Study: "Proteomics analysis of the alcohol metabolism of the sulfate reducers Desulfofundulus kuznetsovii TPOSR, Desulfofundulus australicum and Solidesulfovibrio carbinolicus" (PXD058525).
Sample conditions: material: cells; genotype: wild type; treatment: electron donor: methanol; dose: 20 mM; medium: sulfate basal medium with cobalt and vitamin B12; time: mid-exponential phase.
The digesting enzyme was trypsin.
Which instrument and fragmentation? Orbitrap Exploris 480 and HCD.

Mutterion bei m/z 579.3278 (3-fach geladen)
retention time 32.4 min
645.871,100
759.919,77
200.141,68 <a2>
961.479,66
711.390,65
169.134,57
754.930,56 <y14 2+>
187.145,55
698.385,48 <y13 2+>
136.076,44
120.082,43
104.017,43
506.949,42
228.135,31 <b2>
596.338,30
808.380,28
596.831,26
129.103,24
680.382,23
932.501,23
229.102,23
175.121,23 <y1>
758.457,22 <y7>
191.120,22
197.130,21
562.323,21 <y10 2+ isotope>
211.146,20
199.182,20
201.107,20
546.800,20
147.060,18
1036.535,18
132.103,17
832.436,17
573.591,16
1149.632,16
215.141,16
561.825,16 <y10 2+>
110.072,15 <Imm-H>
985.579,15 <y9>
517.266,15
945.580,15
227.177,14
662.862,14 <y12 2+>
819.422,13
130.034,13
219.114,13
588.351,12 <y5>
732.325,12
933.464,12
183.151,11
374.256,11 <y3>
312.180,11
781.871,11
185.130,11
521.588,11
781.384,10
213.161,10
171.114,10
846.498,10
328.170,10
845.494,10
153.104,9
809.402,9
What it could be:
* NLLAMAHNLGLVDAKR (confidence 0.99)
Modified residues: none
Formula: C75H130N24O21S
Theoretical neutral mass: 1734.9563 Da
Mass error: +3.0 ppm
Matched intensity: 22%
Bond coverage: 9 of 15
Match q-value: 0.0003
From protein: Long-chain fatty acid--CoA ligase (C3Y92_15955, A0A4P6HN42)
Stretches of unproven order: N1-L2, M5-A6, N8-L9, G10-L11, V12-D13, A14-K15